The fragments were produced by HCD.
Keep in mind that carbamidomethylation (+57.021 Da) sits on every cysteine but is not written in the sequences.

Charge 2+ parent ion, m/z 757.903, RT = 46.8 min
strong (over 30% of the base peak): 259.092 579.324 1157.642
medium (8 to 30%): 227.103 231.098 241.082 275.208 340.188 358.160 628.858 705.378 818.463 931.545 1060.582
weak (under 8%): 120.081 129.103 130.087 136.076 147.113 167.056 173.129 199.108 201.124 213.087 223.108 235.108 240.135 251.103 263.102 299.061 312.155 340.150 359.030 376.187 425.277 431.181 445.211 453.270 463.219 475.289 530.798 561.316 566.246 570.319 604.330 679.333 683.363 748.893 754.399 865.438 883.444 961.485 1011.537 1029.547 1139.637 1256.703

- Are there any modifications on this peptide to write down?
  No modification to report.

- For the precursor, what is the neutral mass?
  Result 1513.791 Da; calc: (m/z − 1.00728) × 2.

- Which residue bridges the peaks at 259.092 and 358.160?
  The residue mass of valine (V) is 99.068, which matches the gap of 99.068.

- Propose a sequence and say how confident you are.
  EEVPELLTEAEKK (very high, 99%)

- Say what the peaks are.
  y1 +K	147.113
y2 +K	275.208
y4 +AE	475.289
y5 +E	604.330
y6 +T	705.378
y7 +L	818.463
y8 +L	931.545
y9 +E	1060.582
y9(2+)	530.798
y10 +P	1157.642
y10(2+)	579.324
y11 +V	1256.703
y11(2+)	628.858
b2 +EE	259.092
b3 +V	358.160
y1-18	129.103
y1-17	130.087
y10-18	1139.637
y10-18(2+)	570.319
b2-18	241.082
b3-18	340.150
b5-18	566.246
b6-18	679.333
a2	231.098
prec-18(2+)	748.893
int PE-28	199.108
int PE	227.103
int PEL	340.188
int PELL	453.270
int PELLTE	683.363

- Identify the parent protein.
  Bifunctional purine biosynthesis protein ATIC (ATIC, P31939), residues 513 to 525.

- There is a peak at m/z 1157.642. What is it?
  The ion observed at m/z 1157.642 is y10. It represents the last 10 residues (PELLTEAEKK), charge 1+.

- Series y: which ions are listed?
  y1, y2, y4, y5, y6, y7, y8, y9, y10 and y11.

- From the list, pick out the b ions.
  b2 and b3.